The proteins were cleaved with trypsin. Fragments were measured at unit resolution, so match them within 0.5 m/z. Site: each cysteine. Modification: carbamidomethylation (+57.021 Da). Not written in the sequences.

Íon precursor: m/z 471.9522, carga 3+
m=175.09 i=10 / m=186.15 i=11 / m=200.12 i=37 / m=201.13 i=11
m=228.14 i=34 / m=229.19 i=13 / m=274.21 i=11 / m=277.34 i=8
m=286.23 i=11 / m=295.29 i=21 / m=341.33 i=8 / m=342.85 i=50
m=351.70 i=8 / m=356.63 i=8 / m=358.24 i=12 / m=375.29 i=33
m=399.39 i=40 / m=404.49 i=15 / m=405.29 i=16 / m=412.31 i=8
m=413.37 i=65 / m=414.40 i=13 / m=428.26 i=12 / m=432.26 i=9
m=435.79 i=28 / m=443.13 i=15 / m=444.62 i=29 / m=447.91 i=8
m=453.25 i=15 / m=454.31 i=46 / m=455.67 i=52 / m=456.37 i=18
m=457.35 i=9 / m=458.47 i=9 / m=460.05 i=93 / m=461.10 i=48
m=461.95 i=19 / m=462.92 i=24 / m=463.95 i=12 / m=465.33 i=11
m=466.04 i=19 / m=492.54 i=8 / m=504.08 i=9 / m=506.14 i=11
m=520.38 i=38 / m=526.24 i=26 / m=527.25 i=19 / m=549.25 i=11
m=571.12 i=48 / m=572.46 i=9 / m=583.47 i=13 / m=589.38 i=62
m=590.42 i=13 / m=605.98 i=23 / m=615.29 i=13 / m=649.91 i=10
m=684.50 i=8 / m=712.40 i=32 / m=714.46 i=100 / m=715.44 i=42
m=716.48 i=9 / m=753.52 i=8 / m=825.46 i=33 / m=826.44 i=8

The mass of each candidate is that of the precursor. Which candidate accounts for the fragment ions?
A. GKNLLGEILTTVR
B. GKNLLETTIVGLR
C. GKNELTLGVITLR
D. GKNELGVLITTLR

Choice A (GKNLLGEILTTVR).

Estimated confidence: confident
Ions assigned: 175.09 = y1, 186.15 = b2, 274.21 = y2, 295.29 = y5^2+, 351.70 = y6^2+, 356.63 = b7^2+, 358.24 = y3-NH3, 375.29 = y3, 413.37 = b8^2+, 466.04 = p-H2O^3+, 520.38 = b10^2+, 571.12 = b11^2+, 589.38 = y5, 590.42 = y5 13C, 712.40 = b7, 825.46 = b8, 826.44 = b8 13C